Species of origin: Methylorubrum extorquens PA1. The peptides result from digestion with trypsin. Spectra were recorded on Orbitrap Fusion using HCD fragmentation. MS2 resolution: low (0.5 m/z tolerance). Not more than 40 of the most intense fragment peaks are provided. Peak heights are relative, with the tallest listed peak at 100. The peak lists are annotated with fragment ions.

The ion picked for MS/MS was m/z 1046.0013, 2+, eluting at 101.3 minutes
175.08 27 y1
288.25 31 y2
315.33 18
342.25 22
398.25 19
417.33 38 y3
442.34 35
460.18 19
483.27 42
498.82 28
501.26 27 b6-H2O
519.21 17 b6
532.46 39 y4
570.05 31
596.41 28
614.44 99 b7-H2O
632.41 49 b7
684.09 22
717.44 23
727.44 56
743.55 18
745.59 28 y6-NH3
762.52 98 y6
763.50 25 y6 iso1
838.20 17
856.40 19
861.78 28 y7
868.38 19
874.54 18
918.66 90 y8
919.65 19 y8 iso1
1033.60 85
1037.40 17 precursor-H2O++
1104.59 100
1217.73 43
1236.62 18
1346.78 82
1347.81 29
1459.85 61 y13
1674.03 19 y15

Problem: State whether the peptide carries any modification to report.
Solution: No, none.

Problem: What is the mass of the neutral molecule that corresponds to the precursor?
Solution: That works out to 2089.988 Da: (m/z − 1.00728) × 2.

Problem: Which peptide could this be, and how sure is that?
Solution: GDGGMTLVELAEGVTEDEIR (confidence 99%)

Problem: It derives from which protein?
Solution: CoA transferase subunit B (KEC54_16290, A0AAX3WD46), residues 188 to 207.